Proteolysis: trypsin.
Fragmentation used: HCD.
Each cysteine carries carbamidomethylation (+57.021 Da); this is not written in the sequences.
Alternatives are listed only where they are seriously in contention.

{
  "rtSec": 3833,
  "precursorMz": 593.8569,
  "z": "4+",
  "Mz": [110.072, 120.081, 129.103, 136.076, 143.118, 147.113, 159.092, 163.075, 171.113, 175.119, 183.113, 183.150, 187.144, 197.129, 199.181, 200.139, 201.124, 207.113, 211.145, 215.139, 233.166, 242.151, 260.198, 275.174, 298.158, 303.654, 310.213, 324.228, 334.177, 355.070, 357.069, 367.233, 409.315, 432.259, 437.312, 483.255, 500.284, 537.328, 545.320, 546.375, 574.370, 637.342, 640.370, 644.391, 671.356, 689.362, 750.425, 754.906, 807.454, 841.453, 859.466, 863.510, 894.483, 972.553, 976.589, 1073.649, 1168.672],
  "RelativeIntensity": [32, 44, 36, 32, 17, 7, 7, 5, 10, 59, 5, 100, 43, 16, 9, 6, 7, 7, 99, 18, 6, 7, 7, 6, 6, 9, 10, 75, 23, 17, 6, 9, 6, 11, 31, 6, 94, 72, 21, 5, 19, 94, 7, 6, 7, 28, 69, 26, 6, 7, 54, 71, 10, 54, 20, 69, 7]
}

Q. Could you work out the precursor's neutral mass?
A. 2371.398 Da [(m/z − 1.00728) × 4].

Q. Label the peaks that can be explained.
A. 110.072 -> H immonium, 143.118 -> LG-28 internal, 159.092 -> W immonium, 171.113 -> LG internal, 175.119 -> y1, 183.150 -> IP-28 internal, 187.144 -> LT-28 internal, 197.129 -> LT-18 internal, 211.145 -> IP internal, 215.139 -> LT internal, 242.151 -> ALG internal, 298.158 -> b2-17, 324.228 -> IPI internal, 432.259 -> y7^2+, 437.312 -> IPII internal, 483.255 -> y4-17, 500.284 -> y4, 537.328 -> y9^2+, 574.370 -> PIIIH internal, 637.342 -> y5, 644.391 -> y11^2+, 671.356 -> b6-18, 689.362 -> b6, 750.425 -> y6, 841.453 -> b8-18, 859.466 -> b8, 863.510 -> y7, 972.553 -> b9, 976.589 -> y8, 1073.649 -> y9, 1168.672 -> b11-18

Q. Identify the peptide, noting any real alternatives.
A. KWTTTALGLLTIPIIIHPIDR (confidence 99%)